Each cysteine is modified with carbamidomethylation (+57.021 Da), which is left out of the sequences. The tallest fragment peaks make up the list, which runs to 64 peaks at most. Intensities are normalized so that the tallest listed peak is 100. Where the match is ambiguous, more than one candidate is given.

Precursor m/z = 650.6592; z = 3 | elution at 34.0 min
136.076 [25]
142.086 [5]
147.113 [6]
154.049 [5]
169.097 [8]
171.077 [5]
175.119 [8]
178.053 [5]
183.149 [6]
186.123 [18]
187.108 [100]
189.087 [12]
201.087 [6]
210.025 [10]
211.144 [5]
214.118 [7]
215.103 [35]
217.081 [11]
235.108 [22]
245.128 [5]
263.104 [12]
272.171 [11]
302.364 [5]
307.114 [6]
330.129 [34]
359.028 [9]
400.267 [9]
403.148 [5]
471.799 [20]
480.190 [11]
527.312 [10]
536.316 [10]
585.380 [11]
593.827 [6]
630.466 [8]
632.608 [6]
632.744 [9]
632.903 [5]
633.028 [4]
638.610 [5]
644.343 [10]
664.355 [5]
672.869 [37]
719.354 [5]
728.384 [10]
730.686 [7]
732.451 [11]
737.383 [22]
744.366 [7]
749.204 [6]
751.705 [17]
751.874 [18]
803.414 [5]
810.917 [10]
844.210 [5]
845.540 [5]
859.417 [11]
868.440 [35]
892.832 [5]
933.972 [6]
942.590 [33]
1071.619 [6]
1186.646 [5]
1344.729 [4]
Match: DVDFEGTDEPIFGKKPR
Posterior probability: 0.99
Mods: none | Share of listed intensity explained: 69% | Cleavages seen: 13 of 16 | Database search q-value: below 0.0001 | Precursor neutral mass: 1948.956 Da | Order not shown by the fragments: D1-V2, G6-T7, G13-K14
What each peak is:
175.12  y1
183.15  PI-CO internal
186.12  GK internal
187.11  a2
189.09  TD-CO internal
211.14  PI internal
215.10  b2
217.08  TD internal
235.11  DF-CO internal
263.10  DF internal
272.17  y2
330.13  b3
400.27  y3
403.15  EGTD internal
471.80  y8 2+
527.31  y9-H2O 2+
536.32  y9 2+
585.38  y5
593.83  y10 2+
664.36  y12-NH3 2+
672.87  y12 2+
728.38  y13-H2O 2+
732.45  y6
737.38  y13 2+
810.92  y14 2+
845.54  y7
859.42  y15-H2O 2+
868.44  y15 2+
942.59  y8
1071.62  y9
1186.65  y10
1344.73  y12

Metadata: Source species: Homo sapiens. Enzymatic digestion was performed using trypsin.